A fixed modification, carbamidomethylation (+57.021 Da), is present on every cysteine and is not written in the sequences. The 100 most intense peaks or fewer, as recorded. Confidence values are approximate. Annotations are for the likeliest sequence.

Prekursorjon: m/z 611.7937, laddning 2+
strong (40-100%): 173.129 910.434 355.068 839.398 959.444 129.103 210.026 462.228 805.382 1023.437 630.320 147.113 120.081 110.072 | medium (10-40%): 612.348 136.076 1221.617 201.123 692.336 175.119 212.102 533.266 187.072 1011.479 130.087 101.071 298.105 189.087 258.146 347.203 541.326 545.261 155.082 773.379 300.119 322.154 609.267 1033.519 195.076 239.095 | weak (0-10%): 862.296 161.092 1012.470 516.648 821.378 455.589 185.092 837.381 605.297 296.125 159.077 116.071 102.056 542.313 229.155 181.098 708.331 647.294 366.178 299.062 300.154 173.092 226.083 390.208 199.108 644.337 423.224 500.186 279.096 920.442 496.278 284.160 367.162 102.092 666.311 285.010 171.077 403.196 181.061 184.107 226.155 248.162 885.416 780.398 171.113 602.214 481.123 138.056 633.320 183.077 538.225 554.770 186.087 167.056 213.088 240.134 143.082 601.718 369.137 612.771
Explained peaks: 175.119 = y1, 390.208 = y4, 605.297 = y6, 692.336 = y7, 839.398 = y8, 910.434 = y9, 1011.479 = y10, 554.770 = y11++, 212.102 = b2, 821.378 = y8-H2O, 195.076 = b2-NH3, 296.125 = b3-NH3, 366.178 = b4-H2O, 367.162 = b4-NH3, 184.107 = a2, 120.081 = immonium F
Leading candidate: NPTAFSNTAGSR (secure, 99%)
Modifications: none | Monoisotopic mass: 1221.5738 Da | Backbone bonds with an ion: 8 of 11 | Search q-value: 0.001 | Order taken from the database: N7-T8, A9-S11

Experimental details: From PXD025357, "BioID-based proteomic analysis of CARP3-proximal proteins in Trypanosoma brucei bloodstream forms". Derived from Trypanosoma brucei. Sample conditions: material: cells; time: bloodstream form. Proteolysis was carried out with trypsin. The experiment used Q Exactive as its mass spectrometer. Peaks come from MaxQuant's processed lists, in which most multiply charged fragments are given as 1+.